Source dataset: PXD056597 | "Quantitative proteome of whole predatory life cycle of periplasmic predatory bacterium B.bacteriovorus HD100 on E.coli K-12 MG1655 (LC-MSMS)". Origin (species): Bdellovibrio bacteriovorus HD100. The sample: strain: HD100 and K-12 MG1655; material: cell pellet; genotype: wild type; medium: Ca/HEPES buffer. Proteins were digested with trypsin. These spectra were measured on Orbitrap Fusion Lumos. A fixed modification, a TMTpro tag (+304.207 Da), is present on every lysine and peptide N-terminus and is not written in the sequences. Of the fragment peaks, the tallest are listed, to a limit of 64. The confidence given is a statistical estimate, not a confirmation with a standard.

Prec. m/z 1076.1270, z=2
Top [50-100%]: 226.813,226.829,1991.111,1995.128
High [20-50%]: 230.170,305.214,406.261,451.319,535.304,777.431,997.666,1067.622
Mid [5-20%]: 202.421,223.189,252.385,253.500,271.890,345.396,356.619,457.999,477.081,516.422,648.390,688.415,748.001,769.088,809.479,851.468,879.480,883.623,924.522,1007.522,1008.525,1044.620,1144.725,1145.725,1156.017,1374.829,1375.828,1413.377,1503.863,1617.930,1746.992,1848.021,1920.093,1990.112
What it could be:
1. TELETEFNKK: 99%
Chemical formula: C78[13C]21H162N16[15N]6O29
Error: -0.5 ppm
Cleavages seen: 8 of 9
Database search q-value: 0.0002
Taxon: Bdellovibrio bacteriovorus
Observed mass: 2150.239 Da
Fragment annotation:
451.319: y1
883.623: y2
997.666: y3
1144.725: y4
1374.829: y6
1503.863: y7
406.261: b1
535.304: b2
648.390: b3
777.431: b4
1007.522: b6
1067.622: precursor-NH3(2+)
305.214: intact tag
1008.525: b6 M+1
1145.725: y4 M+1